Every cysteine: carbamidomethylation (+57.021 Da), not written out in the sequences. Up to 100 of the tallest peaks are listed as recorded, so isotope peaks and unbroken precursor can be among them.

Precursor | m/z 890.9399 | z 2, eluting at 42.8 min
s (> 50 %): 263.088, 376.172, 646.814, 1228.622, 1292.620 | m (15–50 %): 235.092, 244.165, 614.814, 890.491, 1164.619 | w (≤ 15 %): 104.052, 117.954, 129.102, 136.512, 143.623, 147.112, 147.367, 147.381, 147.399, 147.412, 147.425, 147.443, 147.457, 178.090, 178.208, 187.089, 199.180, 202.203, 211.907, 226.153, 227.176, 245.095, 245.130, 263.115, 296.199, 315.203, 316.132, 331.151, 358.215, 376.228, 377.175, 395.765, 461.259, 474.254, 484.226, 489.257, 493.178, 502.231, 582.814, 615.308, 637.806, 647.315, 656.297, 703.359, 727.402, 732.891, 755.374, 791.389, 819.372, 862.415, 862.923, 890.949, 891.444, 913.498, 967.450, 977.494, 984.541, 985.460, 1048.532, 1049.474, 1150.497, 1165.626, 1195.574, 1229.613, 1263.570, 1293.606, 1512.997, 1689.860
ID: MMLIPM[Oxidation]ASVM[Oxidation]AVTEPK
Confidence in the match: confident
Mods: oxidation on M6 and oxidation on M10
Monoisotopic mass: 1779.8643 Da
Explained intensity: 81%
Bonds covered: 10 of 15
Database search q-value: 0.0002
Assigned peaks: 104.052 -> imm. M; 129.102 -> y1-18; 147.112 -> y1; 199.180 -> internal LI-28; 226.153 -> y2-18; 227.176 -> internal LI; 235.092 -> a2; 244.165 -> y2; 245.095 -> internal PM[Oxidation]; 245.130 -> internal ML; 263.088 -> b2; 316.132 -> internal PM[Oxidation]A; 358.215 -> internal MLI; 376.172 -> b3; 377.175 -> b3 M+1; 461.259 -> a4; 474.254 -> y4; 489.257 -> b4; 502.231 -> internal PM[Oxidation]ASV; 614.814 -> y12-64^2; 615.308 -> y12-64^2 M+1; 637.806 -> y12-18^2; 646.814 -> y12^2; 647.315 -> y12^2 M+1; 703.359 -> y13^2; 727.402 -> y7-64; 791.389 -> y7; 890.949 -> precursor^2; 891.444 -> precursor^2 M+1; 913.498 -> y9-64; 977.494 -> y9; 984.541 -> y10-64; 1048.532 -> y10; 1195.574 -> y11; 1228.622 -> y12-64; 1229.613 -> y12-64 M+1; 1292.620 -> y12; 1293.606 -> y12 M+1

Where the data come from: Sample conditions: run type: standard; material: synthetic tryptic peptide pool. Setup: Orbitrap Fusion ETD, HCD. No biological sample was used; the peptides were synthesised.